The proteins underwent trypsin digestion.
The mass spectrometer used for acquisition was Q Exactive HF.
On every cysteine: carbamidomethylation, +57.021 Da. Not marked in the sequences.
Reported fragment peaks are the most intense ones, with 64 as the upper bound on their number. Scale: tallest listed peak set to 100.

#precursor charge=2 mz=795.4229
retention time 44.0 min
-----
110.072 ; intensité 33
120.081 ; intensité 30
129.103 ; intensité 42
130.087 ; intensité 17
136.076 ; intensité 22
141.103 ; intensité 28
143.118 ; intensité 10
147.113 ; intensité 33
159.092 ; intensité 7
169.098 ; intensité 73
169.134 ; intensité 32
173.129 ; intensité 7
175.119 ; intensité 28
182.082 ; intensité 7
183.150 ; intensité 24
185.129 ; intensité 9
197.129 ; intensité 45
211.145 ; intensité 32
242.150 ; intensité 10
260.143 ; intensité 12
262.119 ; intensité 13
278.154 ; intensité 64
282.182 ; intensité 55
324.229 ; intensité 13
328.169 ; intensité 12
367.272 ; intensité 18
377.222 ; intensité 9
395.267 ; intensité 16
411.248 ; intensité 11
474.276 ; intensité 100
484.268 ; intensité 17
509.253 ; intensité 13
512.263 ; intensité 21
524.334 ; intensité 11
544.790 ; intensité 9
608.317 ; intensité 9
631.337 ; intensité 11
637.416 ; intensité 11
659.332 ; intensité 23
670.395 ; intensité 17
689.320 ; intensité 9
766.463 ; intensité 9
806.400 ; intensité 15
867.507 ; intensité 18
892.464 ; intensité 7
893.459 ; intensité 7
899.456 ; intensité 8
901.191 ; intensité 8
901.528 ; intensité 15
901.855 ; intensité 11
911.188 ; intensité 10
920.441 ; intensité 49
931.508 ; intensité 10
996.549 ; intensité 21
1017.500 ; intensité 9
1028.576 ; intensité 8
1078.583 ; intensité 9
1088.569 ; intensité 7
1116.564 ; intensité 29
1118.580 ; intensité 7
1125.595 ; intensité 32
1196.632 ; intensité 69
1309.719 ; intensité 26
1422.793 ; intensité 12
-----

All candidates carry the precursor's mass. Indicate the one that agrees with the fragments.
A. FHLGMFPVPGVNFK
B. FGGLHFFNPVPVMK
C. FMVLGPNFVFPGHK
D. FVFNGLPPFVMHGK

Candidate B: FGGLHFFNPVPVMK. The number of matched b and y ions is 1 for A, 16 for B, 1 for C and 2 for D.

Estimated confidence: very high, 99%
Explained peaks:
  474.276 y4
  278.154 y2
  920.441 b8
  129.103 y1-H2O
  110.072 immonium H
  147.113 y1
  120.081 immonium F
  1116.564 b10
  659.332 b6
  512.263 b5
  484.268 a5
  130.087 y1-NH3
  670.395 y6
  806.400 b7
  262.119 b3
  509.253 b9²⁺
  328.169 internal PVM
  260.143 y2-H2O
  631.337 a6
  931.508 y8
  377.222 y3
  1017.500 b9
  1078.583 y9
  608.317 y10²⁺
  1088.569 a10